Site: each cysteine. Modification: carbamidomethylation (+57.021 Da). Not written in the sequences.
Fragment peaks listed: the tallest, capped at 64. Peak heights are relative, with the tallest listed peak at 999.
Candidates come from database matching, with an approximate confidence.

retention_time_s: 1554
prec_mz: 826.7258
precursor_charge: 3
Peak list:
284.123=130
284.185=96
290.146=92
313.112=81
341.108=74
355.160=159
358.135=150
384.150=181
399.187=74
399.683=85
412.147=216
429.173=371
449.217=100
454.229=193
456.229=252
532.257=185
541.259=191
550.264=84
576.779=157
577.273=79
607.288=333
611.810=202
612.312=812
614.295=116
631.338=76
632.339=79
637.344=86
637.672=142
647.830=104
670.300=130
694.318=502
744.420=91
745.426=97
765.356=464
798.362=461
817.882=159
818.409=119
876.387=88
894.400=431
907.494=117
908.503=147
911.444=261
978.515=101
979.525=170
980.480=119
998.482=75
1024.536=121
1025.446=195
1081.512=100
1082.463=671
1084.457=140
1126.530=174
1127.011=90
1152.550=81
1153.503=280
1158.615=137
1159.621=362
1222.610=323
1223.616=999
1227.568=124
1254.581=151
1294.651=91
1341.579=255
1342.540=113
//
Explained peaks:
449.217: y4
550.264: y5
607.288: y6
694.318: y7
765.356: y8
894.400: y9
1025.446: y10
1082.463: y11
1153.503: y12
1341.579: y14
1126.530: y23²⁺
1024.536: b10
532.257: y5-H2O
876.387: y9-H2O
355.160: internal PAAD
454.229: internal PAADV
541.259: internal PAADVS
Proposed peptide: IIPAADVSEQISTAGMEASGTGNMK [fairly confident]
Modifications: none
Formula: C102H172N28O39S2
Calculated mass: 2477.1778 Da
Precursor mass error: -9.0 ppm
Matched intensity: 34%
Backbone bonds with an ion: 12 of 24
Measured neutral mass: 2477.156 Da
Order not fixed by the main ion series: P3-Q10, S12-T13, G22-K25

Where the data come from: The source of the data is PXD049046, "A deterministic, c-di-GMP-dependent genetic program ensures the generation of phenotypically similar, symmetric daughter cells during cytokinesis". This sample is of Myxococcus xanthus origin. The sample: material: cells; treatment: biotin 100 µM and cephalexin 35 µg/ml; time: 4 h; medium: 1% CTT liquid medium; extract: streptavidin enrichment of biotinylated proteins, on-bead tryptic digest. Digestion was done with trypsin. Instrument = Orbitrap Exploris 480; fragmentation = HCD.